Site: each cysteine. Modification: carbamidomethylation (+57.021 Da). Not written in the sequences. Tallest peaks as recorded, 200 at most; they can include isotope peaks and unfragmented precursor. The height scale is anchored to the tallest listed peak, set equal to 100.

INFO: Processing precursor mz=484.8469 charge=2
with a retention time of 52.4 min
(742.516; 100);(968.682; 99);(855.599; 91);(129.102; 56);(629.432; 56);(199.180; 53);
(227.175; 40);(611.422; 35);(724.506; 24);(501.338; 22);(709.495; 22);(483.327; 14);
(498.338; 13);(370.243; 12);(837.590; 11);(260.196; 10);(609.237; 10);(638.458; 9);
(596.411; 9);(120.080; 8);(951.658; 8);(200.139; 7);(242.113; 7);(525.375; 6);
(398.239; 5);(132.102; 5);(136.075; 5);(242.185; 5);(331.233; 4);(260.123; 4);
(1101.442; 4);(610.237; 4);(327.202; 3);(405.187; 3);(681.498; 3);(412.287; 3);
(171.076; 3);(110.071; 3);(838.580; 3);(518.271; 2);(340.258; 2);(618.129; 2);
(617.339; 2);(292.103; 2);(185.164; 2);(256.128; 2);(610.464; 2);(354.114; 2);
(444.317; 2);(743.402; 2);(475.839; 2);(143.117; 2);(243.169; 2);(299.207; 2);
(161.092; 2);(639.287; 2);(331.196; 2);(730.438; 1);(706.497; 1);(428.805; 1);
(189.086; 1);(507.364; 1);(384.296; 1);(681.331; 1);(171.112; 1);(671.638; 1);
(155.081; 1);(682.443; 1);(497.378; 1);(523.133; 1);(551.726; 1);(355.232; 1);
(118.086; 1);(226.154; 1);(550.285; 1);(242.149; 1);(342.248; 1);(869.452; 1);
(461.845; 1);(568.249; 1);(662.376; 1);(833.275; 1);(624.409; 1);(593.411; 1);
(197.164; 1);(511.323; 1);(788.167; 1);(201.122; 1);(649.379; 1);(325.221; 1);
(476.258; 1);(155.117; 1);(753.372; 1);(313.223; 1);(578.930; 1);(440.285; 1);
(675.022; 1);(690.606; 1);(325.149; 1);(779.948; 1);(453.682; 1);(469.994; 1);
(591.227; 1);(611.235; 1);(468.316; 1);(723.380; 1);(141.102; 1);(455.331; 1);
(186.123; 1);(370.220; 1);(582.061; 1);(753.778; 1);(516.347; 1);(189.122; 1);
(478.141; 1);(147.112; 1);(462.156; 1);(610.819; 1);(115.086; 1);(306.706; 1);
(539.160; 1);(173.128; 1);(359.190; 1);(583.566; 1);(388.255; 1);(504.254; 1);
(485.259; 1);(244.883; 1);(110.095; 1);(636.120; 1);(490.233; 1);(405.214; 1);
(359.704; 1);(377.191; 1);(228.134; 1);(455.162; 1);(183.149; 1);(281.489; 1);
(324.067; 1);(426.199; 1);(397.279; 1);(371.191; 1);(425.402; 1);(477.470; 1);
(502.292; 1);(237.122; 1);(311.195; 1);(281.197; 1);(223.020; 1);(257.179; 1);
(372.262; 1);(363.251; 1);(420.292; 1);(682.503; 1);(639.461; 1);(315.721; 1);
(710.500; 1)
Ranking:
1. ILIKGLAKL	high
Elemental formula: C47H89N11O10; Calculated mass: 967.6794 Da; Precursor mass error: -0.1 ppm; Explained intensity: 64%; Backbone bonds with an ion: 8 of 8; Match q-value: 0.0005; Residues whose order the peaks leave open: none
Peak labels: 742.516 (y7), 968.682 (precursor), 855.599 (y8), 629.432 (y6), 199.180 (a2), 227.175 (b2), 501.338 (y5), 709.495 (b7), 370.243 (internal KGLA), 837.590 (b8), 260.196 (y2), 638.458 (b6), 200.139 (internal AK), 525.375 (b5), 132.102 (y1), 242.185 (y2-H2O), 331.233 (y3), 681.498 (a7), 412.287 (internal LIKG), 838.580 (y8-NH3), 340.258 (b3), 610.464 (a6), 444.317 (y4), 475.839 (precursor-H2O++), 143.117 (internal GL-CO), 243.169 (y2-NH3), 299.207 (internal IKG), 507.364 (b5-H2O), 171.112 (internal GL), 497.378 (a5), 242.149 (internal GLA), 313.223 (y3-H2O), 186.123 (internal KG), 306.706 (y6-NH3++), 363.251 (y7-NH3++), 682.503 (a7 iso1), 639.461 (b6 iso1), 710.500 (b7 iso1)

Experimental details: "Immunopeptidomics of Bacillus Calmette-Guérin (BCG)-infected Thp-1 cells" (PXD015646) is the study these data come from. PMA-differentiated THP-1 cells infected with BCG-GFP; lysis, immunoprecipitation with W6/32 (HLA class I), acid elution, RP-HPLC cleanup into two pooled fractions (odd/even); nanoLC-MS/MS on Orbitrap Fusion Lumos, HCD, searched with no enzyme specificity. Sample details: organism: Homo sapiens infected with Mycobacterium bovis BCG; strain: THP-1; material: macrophage-like cells (PMA-differentiated); treatment: infection with BCG-GFP; extract: HLA class I-bound peptides (W6/32 immunoprecipitation); fraction: pooled even HPLC fractions. These peptides were analyzed without prior protease digestion. Measurements were performed with Orbitrap Fusion Lumos as the instrument.